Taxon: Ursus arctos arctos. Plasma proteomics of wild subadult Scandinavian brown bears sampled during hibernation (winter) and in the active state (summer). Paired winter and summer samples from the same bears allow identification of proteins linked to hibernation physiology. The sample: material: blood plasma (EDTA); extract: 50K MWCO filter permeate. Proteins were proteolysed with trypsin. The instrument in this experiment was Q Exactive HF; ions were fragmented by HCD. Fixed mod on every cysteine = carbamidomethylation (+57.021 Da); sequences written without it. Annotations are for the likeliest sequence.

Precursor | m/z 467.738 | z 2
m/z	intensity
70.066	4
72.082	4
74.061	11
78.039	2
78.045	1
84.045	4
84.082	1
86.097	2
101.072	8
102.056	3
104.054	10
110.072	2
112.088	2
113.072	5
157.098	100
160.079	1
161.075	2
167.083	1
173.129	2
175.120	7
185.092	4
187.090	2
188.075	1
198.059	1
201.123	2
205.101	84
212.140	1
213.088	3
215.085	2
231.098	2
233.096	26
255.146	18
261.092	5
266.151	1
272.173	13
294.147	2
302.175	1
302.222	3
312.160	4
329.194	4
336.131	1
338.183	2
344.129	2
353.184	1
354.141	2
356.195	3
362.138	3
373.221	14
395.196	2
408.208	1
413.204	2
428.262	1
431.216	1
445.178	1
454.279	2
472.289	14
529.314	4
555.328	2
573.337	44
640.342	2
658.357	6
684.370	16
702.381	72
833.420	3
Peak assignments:
- y1, 175.12
- y2, 272.17
- y3, 373.22
- y4, 472.29
- y5, 573.34
- y6, 702.38
- y7, 833.42
- b2, 233.10
- b3, 362.14
- y2-NH3, 255.15
- y3-NH3, 356.20
- y4-H2O, 454.28
- y5-H2O, 555.33
- y6-H2O, 684.37
- y7-H2O^2, 408.21
- b2-H2O, 215.09
- b3-H2O, 344.13
- b4-H2O, 445.18
- a1, 74.06
- a2, 205.10
- int. TV-CO, 173.13
- int. TV, 201.12
- int. ET-H2O, 213.09
- int. ET, 231.10
- int. ME, 261.09
- int. ETVT, 431.22
- imm. P, 70.07
- imm. V, 72.08
- imm. E-H2O, 84.05
- imm. E, 102.06
- imm. M, 104.05
- imm. R-NH3, 112.09
Call: TMETVTPR
Match probability: 99%
Calculated mass: 933.4590 Da | Cleavages seen: 7 of 7 | Residues whose order the peaks leave open: none